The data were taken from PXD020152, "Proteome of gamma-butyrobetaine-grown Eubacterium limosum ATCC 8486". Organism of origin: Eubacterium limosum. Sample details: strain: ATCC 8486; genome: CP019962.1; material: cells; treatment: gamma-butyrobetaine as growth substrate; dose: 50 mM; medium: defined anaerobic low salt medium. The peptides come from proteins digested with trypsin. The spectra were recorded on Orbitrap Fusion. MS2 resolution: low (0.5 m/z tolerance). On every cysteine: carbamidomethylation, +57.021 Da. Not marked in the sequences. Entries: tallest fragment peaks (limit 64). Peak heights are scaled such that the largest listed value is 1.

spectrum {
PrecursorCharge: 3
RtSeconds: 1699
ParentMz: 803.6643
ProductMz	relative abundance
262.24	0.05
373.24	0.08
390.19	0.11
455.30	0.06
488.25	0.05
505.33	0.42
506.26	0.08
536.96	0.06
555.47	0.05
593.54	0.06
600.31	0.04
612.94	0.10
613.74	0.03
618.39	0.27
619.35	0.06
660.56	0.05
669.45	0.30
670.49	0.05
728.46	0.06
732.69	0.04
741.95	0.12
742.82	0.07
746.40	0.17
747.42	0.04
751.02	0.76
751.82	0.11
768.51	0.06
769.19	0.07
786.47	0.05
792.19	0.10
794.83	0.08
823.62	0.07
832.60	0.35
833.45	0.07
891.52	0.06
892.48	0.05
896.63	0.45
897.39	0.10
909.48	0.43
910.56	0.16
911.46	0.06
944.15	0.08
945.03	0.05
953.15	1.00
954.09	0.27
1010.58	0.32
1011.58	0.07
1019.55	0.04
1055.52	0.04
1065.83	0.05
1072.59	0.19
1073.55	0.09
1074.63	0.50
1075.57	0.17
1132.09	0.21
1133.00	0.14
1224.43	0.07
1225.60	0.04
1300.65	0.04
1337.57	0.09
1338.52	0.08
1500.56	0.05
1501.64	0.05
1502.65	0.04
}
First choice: HGCSSEQCYDLYYQLDQDK, 99%
Modified residues: only the fixed ones
Calculated mass: 2407.9685 Da
Matched intensity: 81%
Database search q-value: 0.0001
Stretches of unproven order: H1-Q7
Matched peaks:
b15^2+	953.15
b12^2+	751.02
b17^2+	1074.63
b14^2+	896.63
y7	909.48
y4	505.33
b13^2+	832.60
b16^2+	1010.58
b11^2+	669.45
y5	618.39
b18^2+	1132.09
y8	1072.59
y6	746.40
y7 iso1	910.56
b12-H2O^2+	741.95
y3	390.19
b10^2+	612.94
y8 iso1	1073.55
b11	1337.57
b15-H2O^2+	944.15
y4 iso1	506.26
b11 iso1	1338.52
y3-NH3	373.24
b10	1224.43
y8^2+	536.96
y9^2+	593.54
y7^2+	455.30
y7-H2O	891.52
y6-H2O	728.46
y5 iso1	619.35
y2	262.24
b12	1500.56
b7	786.47
b12 iso1	1501.64
y4-NH3	488.25
b9^2+	555.47
y6 iso1	747.42
b10 iso1	1225.60
y10	1300.65
y11^2+	732.69
y8-NH3	1055.52
y5-H2O	600.31